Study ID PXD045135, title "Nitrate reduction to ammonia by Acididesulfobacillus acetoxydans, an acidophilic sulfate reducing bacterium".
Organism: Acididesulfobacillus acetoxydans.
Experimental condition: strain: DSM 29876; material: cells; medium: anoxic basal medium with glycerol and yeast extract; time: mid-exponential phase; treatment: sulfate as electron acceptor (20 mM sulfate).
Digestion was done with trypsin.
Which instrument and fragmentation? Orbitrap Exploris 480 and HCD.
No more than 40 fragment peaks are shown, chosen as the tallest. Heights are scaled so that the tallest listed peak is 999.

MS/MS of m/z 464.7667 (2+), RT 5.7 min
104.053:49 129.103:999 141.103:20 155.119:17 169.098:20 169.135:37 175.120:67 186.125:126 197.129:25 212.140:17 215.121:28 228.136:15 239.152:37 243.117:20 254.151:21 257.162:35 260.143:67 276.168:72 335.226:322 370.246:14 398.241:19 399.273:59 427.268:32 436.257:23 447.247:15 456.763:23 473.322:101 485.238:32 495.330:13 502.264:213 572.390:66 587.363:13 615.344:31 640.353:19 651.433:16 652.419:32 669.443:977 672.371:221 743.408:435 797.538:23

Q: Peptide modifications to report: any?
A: The answer is no.

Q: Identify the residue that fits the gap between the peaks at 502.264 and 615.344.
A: The spacing comes out at 113.080. That corresponds to leucine or isoleucine (L/I), residue mass 113.084.

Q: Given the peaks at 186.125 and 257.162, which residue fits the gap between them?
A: The spacing of 71.037 matches alanine (A), whose residue mass is 71.037.

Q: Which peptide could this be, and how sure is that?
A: GKAGLPETR
Probability: 99%

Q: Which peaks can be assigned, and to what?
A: 169.098 (b2-NH3) | 175.120 (y1) | 186.125 (b2) | 239.152 (b3-H2O) | 254.151 (b6-NH3(2+)) | 257.162 (b3) | 276.168 (y2) | 370.246 (int KAGL) | 399.273 (a5) | 427.268 (b5) | 436.257 (y8(2+)) | 485.238 (y4-NH3) | 502.264 (y4) | 615.344 (y5) | 672.371 (y6) | 743.408 (y7)
Another precursor seems to contribute: MKPVGLKR, 2+, precursor 464.79. Ions: 260.143 (b2) | 473.322 (y4) | 572.390 (y5) | 669.443 (y6) | 797.538 (y7)